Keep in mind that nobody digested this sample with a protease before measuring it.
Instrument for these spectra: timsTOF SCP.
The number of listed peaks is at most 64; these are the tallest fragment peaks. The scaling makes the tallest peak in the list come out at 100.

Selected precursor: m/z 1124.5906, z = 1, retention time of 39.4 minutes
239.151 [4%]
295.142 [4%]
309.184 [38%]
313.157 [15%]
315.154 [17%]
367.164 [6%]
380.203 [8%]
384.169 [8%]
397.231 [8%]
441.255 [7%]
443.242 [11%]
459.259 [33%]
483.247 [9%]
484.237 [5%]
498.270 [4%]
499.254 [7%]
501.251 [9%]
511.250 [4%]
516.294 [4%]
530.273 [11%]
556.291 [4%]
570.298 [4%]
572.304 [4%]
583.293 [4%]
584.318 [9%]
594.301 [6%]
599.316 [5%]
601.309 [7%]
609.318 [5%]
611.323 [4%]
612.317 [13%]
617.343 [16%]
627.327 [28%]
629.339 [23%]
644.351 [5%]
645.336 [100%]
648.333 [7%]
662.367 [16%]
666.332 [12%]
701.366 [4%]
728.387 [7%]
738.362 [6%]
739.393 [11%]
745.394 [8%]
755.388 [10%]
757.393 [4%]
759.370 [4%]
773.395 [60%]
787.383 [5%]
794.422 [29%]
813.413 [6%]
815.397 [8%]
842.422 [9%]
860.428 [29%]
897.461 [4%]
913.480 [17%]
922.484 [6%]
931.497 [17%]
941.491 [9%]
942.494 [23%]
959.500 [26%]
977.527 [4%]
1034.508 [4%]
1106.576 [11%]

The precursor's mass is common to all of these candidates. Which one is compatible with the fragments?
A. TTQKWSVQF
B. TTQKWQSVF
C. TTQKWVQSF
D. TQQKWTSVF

It is B, TTQKWQSVF. Ion types: b and y; matched: 6 for A, 8 for B, 6 for C and 3 for D.

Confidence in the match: 99%
Assigned peaks:
m/z 443.24: internal-QKW
m/z 459.26: b4
m/z 501.25: internal-WQSV
m/z 530.27: internal-KWQS
m/z 617.34: a5
m/z 627.33: b5-H2O
m/z 645.34: b5
m/z 666.33: y5
m/z 745.39: a6
m/z 755.39: b6-H2O
m/z 773.40: b6
m/z 794.42: y6
m/z 842.42: b7-H2O
m/z 860.43: b7
m/z 922.48: y7
m/z 931.50: a8
m/z 941.49: b8-H2O
m/z 959.50: b8
m/z 1106.58: precursor-H2O